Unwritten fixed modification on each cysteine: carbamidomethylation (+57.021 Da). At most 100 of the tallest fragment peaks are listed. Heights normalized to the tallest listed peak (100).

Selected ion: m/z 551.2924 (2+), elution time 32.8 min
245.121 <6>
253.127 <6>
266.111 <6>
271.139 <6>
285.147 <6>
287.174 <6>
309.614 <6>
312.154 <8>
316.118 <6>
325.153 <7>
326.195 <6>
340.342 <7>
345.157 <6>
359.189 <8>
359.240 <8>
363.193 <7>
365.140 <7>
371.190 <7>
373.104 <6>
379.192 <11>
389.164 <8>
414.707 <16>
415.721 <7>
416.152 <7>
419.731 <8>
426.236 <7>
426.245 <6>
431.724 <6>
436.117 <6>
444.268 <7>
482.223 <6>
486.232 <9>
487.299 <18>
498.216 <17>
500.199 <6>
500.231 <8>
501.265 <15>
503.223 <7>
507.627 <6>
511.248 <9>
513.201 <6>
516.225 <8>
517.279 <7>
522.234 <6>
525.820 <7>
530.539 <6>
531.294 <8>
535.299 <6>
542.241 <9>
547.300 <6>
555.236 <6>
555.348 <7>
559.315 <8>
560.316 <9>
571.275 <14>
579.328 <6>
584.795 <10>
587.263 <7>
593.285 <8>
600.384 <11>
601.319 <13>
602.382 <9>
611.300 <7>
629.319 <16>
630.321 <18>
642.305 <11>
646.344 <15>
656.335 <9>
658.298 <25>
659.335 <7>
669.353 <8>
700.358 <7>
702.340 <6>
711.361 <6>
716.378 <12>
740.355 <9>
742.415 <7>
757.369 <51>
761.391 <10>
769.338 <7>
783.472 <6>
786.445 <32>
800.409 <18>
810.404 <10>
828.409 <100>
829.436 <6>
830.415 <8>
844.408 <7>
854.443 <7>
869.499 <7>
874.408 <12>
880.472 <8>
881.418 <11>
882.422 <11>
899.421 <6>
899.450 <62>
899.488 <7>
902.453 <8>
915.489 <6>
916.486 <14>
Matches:
#1 KEEELQAALA - good
PTMs: none
Chemical formula: C47H80N12O18
Calculated monoisotopic mass: 1100.5714 Da
Error: -1.0 ppm
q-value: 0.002
Specificity: one end was not made by the enzyme
Annotation: 271.139: int. QAA, 359.189: a3, 371.190: int. ELQ, 379.192: b6^2, 414.707: b7^2, 498.216: b4-18, 516.225: b4, 601.319: a5, 611.300: b5-18, 629.319: b5, 740.355: b6-17, 757.369: b6, 800.409: a7, 810.404: b7-18, 828.409: b7, 882.422: b8-17, 899.450: b8

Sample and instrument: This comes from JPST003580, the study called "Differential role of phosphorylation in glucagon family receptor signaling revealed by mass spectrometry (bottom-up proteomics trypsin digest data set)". Organism of origin: Homo sapiens. Sample details: strain: FreeStyle 293-F; material: cells; treatment: glucagon (1-29); dose: 1 µM; time: 10 min. Digestion protease: trypsin.